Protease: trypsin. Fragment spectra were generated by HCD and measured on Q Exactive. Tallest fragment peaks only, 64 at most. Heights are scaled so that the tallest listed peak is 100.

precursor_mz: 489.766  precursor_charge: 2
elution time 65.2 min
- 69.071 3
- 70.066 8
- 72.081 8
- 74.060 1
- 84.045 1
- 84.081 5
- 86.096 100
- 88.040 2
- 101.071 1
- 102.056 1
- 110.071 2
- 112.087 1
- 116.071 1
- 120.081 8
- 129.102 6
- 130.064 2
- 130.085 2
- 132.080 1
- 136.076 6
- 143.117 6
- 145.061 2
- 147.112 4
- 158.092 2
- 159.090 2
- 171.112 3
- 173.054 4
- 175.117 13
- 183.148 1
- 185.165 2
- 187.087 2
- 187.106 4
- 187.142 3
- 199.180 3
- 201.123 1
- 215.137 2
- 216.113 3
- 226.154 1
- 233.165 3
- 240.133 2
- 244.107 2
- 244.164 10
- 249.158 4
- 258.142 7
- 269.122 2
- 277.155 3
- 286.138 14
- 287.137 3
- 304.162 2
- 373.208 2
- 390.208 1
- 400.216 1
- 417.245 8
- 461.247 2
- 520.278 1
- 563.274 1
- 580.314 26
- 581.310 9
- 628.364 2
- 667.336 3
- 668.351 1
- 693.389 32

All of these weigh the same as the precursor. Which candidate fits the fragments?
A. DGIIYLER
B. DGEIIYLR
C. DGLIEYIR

DGIIYLER, candidate A.

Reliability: very strong, 99%
Peaks accounted for: 84.05 = imm(E-H2O), 86.10 = imm(L/I), 88.04 = a1, 102.06 = imm(E), 112.09 = imm(R-NH3), 136.08 = imm(Y), 143.12 = int. GI-CO, 145.06 = a2, 158.09 = y1-NH3, 171.11 = int. GI, 173.05 = b2, 175.12 = y1, 249.16 = int. IY-CO, 258.14 = a3, 277.16 = int. IY, 286.14 = b3, 287.14 = y2-NH3, 304.16 = y2, 400.22 = y3-NH3, 417.25 = y3, 563.27 = y4-NH3, 580.31 = y4, 693.39 = y5